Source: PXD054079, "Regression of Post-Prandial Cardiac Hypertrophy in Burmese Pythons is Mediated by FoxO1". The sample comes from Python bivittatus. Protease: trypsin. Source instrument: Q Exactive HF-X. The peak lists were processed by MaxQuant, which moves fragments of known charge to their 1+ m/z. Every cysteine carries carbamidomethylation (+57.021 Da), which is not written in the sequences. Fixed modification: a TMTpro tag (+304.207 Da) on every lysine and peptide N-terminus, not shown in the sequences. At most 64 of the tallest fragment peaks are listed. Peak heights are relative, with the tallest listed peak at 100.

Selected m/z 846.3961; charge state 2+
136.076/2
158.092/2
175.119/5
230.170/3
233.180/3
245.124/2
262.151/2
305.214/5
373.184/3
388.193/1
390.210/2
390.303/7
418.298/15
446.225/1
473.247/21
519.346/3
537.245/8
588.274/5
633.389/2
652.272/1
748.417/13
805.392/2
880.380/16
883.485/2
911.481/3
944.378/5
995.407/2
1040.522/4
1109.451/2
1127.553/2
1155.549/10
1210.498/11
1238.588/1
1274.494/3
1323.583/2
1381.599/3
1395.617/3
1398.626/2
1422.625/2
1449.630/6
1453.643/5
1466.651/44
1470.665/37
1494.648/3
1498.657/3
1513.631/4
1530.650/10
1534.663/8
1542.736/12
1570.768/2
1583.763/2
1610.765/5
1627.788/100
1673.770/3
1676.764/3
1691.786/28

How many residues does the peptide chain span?
11 amino acid residues.

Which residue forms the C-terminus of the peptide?
Arginine [R].

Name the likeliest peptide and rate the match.
ITNDYEDM(ox)QSR
Confidence in the match: confident

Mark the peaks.
y1: 175.119
y2: 262.151
y3: 390.210
y4: 537.245
y5: 652.272
y7: 944.378
y10: 1274.494
b1: 418.298
b2: 519.346
b3: 633.389
b4: 748.417
b5: 911.481
b6: 1040.522
b7: 1155.549
y1-NH3: 158.092
y2-NH3: 245.124
y3-NH3: 373.184
y4-CH4SO: 473.247
y5-CH4SO: 588.274
y7-CH4SO: 880.380
y8-CH4SO: 995.407
y9-CH4SO: 1109.451
y10-CH4SO: 1210.498
b8-CH4SO: 1238.588
a1: 390.303
a5: 883.485
a7: 1127.553
p: 1691.786
imm(Y): 136.076
cleaved tag: 305.214

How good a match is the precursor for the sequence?
The error is -1.0 ppm, given a calculated m/z of 846.3969.

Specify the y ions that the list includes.
y1, y2, y3, y4, y5, y7 and y10.

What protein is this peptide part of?
Thy-1 membrane glycoprotein (THY1, A0A9F2WJ13), residues 110 to 120.

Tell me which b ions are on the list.
b1, b2, b3, b4, b5, b6 and b7.